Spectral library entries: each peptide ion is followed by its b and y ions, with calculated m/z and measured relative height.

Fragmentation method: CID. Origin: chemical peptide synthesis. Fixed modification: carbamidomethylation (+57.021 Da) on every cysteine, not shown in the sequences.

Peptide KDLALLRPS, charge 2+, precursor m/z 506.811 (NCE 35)
203.103 140 y(2)
244.129 160 b(2)
357.213 150 b(3)
359.204 190 y(3)
385.250 10 y(7)++
405.763 130 b(7)++
428.250 130 b(4)
442.764 10 y(8)++
454.290 80 b(8)++
472.288 529 y(4)
541.334 170 b(5)
585.372 599 y(5)
654.419 110 b(6)
656.409 609 y(6)
769.493 659 y(7)
810.520 230 b(7)
884.520 999 y(8)

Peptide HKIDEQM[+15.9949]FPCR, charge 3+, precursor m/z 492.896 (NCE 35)
175.119 60 y(1)
216.605 60 y(3)++
247.640 70 b(4)++
266.161 20 b(2)
290.139 50 y(4)++
312.161 20 b(5)++
335.150 60 y(2)
363.657 110 y(5)++
376.190 90 b(6)++
379.245 30 b(3)
427.686 60 y(6)++
432.202 999 y(3)
449.708 270 b(7)++
523.242 210 b(8)++
571.769 20 b(9)++
579.271 539 y(4)
606.263 50 y(9)++
623.315 70 b(5)
651.784 30 b(10)++
670.310 80 y(10)++
726.306 230 y(5)
751.373 70 b(6)
898.409 30 b(7)
1045.477 20 b(8)

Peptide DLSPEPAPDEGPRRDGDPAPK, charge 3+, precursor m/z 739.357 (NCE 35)
244.166 40 y(2)
316.150 20 b(3)
412.255 290 y(4)
413.203 60 b(4)
583.307 30 y(11)++
584.304 30 y(6)
639.298 30 b(6)
647.829 80 y(12)++
789.387 40 y(15)++
816.884 50 b(15)++
837.913 320 y(16)++
845.395 40 b(16)++
902.908 999 b(17)++
922.415 30 b(9)
950.961 390 y(18)++
951.435 50 b(18)++
986.953 50 b(19)++
994.477 110 y(19)++